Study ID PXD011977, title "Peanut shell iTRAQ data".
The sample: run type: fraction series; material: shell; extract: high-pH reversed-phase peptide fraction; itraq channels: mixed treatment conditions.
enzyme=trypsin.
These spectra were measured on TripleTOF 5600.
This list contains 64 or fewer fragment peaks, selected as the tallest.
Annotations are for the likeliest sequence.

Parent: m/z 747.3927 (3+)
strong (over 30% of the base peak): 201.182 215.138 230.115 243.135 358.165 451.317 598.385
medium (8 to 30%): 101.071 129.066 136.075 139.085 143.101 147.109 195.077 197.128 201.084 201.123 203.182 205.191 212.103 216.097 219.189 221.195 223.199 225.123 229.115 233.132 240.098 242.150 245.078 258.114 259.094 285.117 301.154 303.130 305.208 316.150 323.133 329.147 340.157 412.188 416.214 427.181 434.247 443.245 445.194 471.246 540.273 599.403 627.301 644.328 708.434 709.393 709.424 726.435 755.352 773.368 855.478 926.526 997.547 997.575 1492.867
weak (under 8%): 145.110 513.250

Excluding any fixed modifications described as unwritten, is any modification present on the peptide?
Yes, an iTRAQ 8-plex tag on K17.

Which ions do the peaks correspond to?
451.317  y1 +K[iTRAQ8plex]
598.385  y2 +F
726.435  y3 +Q
855.478  y4 +E
926.526  y5 +A
997.575  y6 +A
243.135  b2 +IE
358.165  b3 +D
471.246  b4 +L
773.368  b7 +SSQ
708.434  y3-H2O
709.424  y3-NH3
225.123  b2-H2O
340.157  b3-H2O
540.273  b5-H2O
627.301  b6-H2O
755.352  b7-H2O
215.138  a2
201.123  int LS
212.103  int QT-H2O
216.097  int SQ
230.115  int QT
242.150  int QL
245.078  int ED
303.130  int SSQ
316.150  int DLS
329.147  int AEQ
416.214  int LSSQ
445.194  int EDLS
101.071  imm Q

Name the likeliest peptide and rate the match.
IEDLSSQLQTQAAEQFK[iTRAQ8plex], probability 99%

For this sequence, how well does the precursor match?
Taking 747.3952 as the calculated m/z, the error equals -3.4 ppm.

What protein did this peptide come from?
NAC-A/B domain-containing protein (Ahy_B10g106287, A0A444XAE3), residues 156 to 172 (not unique: other genes encoding it, 2).

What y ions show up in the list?
y1, y2, y3, y4, y5 and y6.

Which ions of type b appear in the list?
b2, b3, b4 and b7.